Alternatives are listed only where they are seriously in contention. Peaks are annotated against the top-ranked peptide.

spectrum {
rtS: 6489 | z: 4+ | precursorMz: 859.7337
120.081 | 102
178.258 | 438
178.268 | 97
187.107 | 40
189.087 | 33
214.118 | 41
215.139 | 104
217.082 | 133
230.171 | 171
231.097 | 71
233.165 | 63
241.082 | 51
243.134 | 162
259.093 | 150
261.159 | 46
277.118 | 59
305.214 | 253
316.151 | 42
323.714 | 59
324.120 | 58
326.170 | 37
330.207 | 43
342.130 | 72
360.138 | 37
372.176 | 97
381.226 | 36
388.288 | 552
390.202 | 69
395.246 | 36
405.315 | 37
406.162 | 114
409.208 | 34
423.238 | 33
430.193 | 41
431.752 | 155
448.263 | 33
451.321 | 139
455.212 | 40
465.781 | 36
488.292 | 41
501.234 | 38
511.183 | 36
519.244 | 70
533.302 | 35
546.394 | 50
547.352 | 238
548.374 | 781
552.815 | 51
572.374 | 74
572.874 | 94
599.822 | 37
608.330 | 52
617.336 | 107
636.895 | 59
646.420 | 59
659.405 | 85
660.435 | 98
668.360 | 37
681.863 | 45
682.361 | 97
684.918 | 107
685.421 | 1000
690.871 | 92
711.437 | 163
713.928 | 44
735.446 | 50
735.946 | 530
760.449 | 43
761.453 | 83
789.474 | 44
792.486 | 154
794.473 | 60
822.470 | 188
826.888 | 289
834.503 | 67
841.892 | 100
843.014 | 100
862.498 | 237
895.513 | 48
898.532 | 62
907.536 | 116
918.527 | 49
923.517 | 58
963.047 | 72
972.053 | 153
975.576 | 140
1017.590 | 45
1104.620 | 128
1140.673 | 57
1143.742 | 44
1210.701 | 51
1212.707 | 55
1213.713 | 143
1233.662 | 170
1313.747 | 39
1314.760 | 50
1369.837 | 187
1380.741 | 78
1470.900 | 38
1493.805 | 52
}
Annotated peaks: y1 (451.321), y2 (548.374), y3 (711.437), y4 (1143.742), y4²⁺ (572.374), y5²⁺ (636.895), y6 (1369.837), y6²⁺ (685.421), y7²⁺ (735.946), y8²⁺ (792.486), y9²⁺ (843.014), y10²⁺ (907.536), y11²⁺ (972.053), b2 (217.082), b3 (316.151), b4 (430.193), b5 (862.498), b5²⁺ (431.752), b6 (975.576), b6²⁺ (488.292), b7 (1104.620), b7²⁺ (552.815), b8 (1233.662), b8²⁺ (617.336), b9 (1380.741), b9²⁺ (690.871), b10 (1493.805), y9-NH3²⁺ (834.503), y10-H2O²⁺ (898.532), y11-H2O²⁺ (963.047), b5-NH3²⁺ (423.238), b8-H2O²⁺ (608.330), b9-H2O²⁺ (681.863), b9-NH3²⁺ (682.361), a2 (189.087), internal VN (214.118), internal TL (215.139), internal ET (231.097), internal FL-CO (233.165), internal EE-H2O (241.082), internal IE (243.134), internal EE (259.093), internal FL (261.159), internal EF (277.118), internal EET-H2O (342.130), internal EET (360.138), internal IEE (372.176), internal EFL (390.202), internal EEF (406.162), internal IEEF (519.244), internal K(tmtpro)I (546.394), internal NK(tmtpro) (547.352), internal VNK(tmtpro) (646.420), internal PEK(tmtpro) (659.405), internal NK(tmtpro)I (660.435), internal TPEK(tmtpro) (760.449), internal DVNK(tmtpro) (761.453), internal PEK(tmtpro)Y (822.470), imm. F (120.081), whole tag (305.214), y4²⁺ iso1 (572.874)
Leading candidate: TDVNK(tmtpro)IEEFLEETLTPEK(tmtpro)YPK(tmtpro) [confident, 99%]
Formula: C138[13C]21H254N28[15N]6O48 | Calculated mass: 3434.9006 Da | Error: +1.5 ppm | Cleavages seen: 19 of 20 | Source protein: Chloride intracellular channel protein 5 (Clic5, Q8BXK9) | Protein positions: 83-103 | Precursor neutral mass: 3434.906 Da | Order not fixed by the main ion series: T1-D2

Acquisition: organism=Mus musculus. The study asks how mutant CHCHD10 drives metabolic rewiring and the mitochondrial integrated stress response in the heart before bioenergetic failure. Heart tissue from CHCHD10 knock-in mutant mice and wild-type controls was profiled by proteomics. Digestion: trypsin. Mass spectrometer: Orbitrap Fusion Lumos. Fragmentation method: HCD.